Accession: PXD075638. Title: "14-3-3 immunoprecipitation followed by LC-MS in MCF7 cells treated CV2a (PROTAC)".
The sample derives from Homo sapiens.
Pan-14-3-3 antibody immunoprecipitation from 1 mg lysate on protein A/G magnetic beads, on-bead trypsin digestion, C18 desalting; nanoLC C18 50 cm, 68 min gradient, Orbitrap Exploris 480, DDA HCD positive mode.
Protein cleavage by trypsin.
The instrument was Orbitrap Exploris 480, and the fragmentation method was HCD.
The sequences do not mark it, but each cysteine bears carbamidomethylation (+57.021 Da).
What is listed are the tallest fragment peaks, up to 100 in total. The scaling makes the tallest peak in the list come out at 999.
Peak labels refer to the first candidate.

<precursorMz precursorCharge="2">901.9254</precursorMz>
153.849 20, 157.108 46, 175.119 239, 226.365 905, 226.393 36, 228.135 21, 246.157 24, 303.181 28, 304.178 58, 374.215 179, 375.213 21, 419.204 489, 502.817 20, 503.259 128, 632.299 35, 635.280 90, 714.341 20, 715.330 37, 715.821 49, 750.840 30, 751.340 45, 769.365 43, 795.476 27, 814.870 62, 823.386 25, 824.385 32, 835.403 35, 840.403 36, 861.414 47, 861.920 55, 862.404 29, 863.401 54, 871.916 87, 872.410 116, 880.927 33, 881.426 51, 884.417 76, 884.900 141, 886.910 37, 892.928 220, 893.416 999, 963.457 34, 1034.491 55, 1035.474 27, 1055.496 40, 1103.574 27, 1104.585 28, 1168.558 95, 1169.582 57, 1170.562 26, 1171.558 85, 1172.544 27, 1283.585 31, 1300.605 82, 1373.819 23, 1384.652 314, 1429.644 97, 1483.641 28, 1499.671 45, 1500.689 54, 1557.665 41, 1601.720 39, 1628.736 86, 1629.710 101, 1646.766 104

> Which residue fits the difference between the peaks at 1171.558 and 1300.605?
Delta = 129.047; match: glutamate (E) (residue mass 129.043).

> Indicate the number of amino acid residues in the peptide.
Residue count: 15.

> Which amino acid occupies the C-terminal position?
Arginine, i.e. R.

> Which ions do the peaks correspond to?
175.119 y1 +R | 303.181 y2 +Q | 374.215 y3 +A | 503.259 y4 +E | 632.299 y5 +E | 769.365 y6 +H | 840.403 y7 +A | 1055.496 y9 +SQ | 1168.558 y10 +L | 1384.652 y12 +SE | 1499.671 y13 +D | 1646.766 y14 +F | 304.178 b2 +RF | 419.204 b3 +D | 635.280 b5 +SE | 835.403 b7 +LS | 963.457 b8 +Q | 1034.491 b9 +A | 1171.558 b10 +H | 1300.605 b11 +E | 1429.644 b12 +E | 715.330 b12++ | 1500.689 b13 +A | 750.840 b13++ | 1628.736 b14 +Q | 814.870 b14++ | 157.108 y1-H2O | 751.340 y6-H2O | 1629.710 y14-NH3 | 1283.585 b11-NH3 | 1483.641 b13-NH3 | 892.928 parent-H2O++ | 893.416 parent-NH3++

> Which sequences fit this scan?
RFDSELSQAHEEAQR - 99%

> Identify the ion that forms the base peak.
m/z 893.416 represents parent-NH3++, namely the whole peptide after loss of ammonia.

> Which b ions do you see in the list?
b2, b3, b5, b7, b8, b9, b10, b11, b12, b13 and b14.

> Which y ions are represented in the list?
y1, y2, y3, y4, y5, y6, y7, y9, y10, y12, y13 and y14.

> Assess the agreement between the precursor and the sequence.
The mass error is +1.1 ppm, as the calculated m/z is 901.9244.